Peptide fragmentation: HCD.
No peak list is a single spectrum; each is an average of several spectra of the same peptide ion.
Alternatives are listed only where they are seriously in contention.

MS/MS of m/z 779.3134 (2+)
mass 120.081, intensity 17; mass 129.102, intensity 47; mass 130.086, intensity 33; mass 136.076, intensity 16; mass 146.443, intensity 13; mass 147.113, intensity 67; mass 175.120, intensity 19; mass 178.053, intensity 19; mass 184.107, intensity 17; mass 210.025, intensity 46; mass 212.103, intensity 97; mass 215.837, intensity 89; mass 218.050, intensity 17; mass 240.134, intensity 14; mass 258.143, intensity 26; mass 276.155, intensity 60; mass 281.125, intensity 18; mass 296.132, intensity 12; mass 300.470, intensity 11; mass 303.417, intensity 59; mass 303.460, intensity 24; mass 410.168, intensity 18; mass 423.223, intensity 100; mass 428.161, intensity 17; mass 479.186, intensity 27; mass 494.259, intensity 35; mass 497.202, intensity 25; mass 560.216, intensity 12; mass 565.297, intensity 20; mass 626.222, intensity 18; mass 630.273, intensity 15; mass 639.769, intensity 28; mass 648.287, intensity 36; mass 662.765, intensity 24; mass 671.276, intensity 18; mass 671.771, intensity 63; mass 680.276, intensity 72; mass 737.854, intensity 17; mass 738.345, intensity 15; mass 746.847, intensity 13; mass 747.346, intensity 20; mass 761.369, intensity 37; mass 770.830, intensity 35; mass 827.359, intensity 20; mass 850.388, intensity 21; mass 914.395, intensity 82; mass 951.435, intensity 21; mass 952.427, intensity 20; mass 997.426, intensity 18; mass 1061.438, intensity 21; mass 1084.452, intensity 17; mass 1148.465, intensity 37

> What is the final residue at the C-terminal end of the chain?
It is lysine (K).

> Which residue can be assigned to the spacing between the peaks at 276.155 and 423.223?
They sit 147.068 apart, and that matches phenylalanine (F) (residue mass 147.068).

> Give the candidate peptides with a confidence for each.
Q[Gln->pyro-Glu]SPNSM[Oxidation]SDM[Oxidation]AAFEK, probability 0.99

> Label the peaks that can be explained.
120.081  F immonium
129.102  y(1)-H2O
130.086  y(1)-NH3
147.113  y(1)
184.107  PN-CO internal
212.103  PN internal
258.143  y(2)-H2O
276.155  y(2)
410.168  b(4)
423.223  y(3)
479.186  b(5)-H2O
494.259  y(4)
497.202  b(5)
565.297  y(5)
626.222  b(6)-H2O
648.287  y(12)-CH4SO²⁺
671.276  y(12)-H2O²⁺
671.771  y(12)-NH3²⁺
680.276  y(12)²⁺
827.359  y(7)
850.388  y(8)-CH4SO
914.395  y(8)
997.426  y(9)-CH4SO
1061.438  y(9)
1084.452  y(10)-CH4SO
1148.465  y(10)

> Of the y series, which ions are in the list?
y1, y2, y3, y4, y5, y7, y8, y9, y10 and y12.

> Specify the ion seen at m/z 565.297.
At m/z 565.297: y(5), corresponding to the last 5 residues (AAFEK), charge 1+.